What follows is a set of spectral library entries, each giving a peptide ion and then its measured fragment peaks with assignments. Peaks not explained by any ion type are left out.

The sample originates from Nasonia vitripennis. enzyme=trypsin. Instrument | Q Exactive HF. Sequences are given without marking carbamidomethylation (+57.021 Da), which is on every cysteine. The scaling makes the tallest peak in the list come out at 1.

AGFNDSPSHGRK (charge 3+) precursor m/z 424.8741
110.072 ... 0.096 "imm H"; 120.081 ... 1.000 "imm F"
129.067 ... 0.064 "b2"; 129.102 ... 0.860 "y1-H2O"
147.113 ... 0.126 "y1"; 230.077 ... 0.081 "internal-ND"
341.192 ... 0.080 "y6^2"; 384.707 ... 0.326 "y7^2"
442.221 ... 0.111 "y8^2"; 490.732 ... 0.248 "y9-NH3^2"
499.243 ... 0.246 "y9^2"; 499.744 ... 0.253 "y9^2+i"
601.286 ... 0.083 "y11^2"; 681.385 ... 0.227 "y6"
768.408 ... 0.103 "y7"
Confidence: 0.99

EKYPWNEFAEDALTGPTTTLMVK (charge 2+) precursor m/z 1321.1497
240.134 ... 0.273 "b2-H2O"; 246.181 ... 0.227 "y2"
256.145 ... 0.114 "internal-PW-CO"; 258.144 ... 0.176 "b2"
284.138 ... 0.220 "internal-PW"; 377.221 ... 0.374 "y3"
398.181 ... 0.283 "internal-PWN"; 403.197 ... 0.127 "b3-H2O"
421.207 ... 0.675 "b3"; 490.305 ... 0.261 "y4"
527.223 ... 0.334 "internal-PWNE"; 591.353 ... 0.241 "y5"
674.288 ... 0.170 "internal-PWNEF"; 686.329 ... 0.104 "b5-H2O"
692.402 ... 0.164 "y6"; 704.338 ... 0.148 "b5"
745.326 ... 0.142 "internal-PWNEFA"; 801.365 ... 0.114 "b6-NH3"
818.382 ... 0.131 "b6"; 890.504 ... 0.394 "y8"
930.404 ... 0.139 "b7-NH3"; 947.530 ... 1.000 "y9"
1048.569 ... 0.980 "y10"; 1067.490 ... 0.107 "b19-H2O^2"
1076.488 ... 0.126 "b19^2"; 1094.496 ... 0.139 "b8"
1102.041 ... 0.105 "y20-H2O^2"; 1102.532 ... 0.191 "y20-NH3^2"
1111.046 ... 0.653 "y20^2"; 1161.656 ... 0.467 "y11"
1165.533 ... 0.134 "b9"; 1192.585 ... 0.378 "y21^2"
1232.690 ... 0.708 "y12"; 1294.579 ... 0.173 "b10"
1312.138 ... 0.506 "precursor-H2O^2"; 1347.718 ... 0.485 "y13"
1409.601 ... 0.249 "b11"; 1476.760 ... 0.489 "y14"
1480.631 ... 0.122 "b12"; 1547.798 ... 0.613 "y15"
1575.722 ... 0.099 "b13-H2O"; 1576.709 ... 0.115 "b13-NH3"
1593.718 ... 0.224 "b13"; 1676.770 ... 0.135 "b14-H2O"
1823.915 ... 0.301 "y17"; 1937.963 ... 0.320 "y18"
2221.081 ... 0.329 "y20"
Confidence: 0.99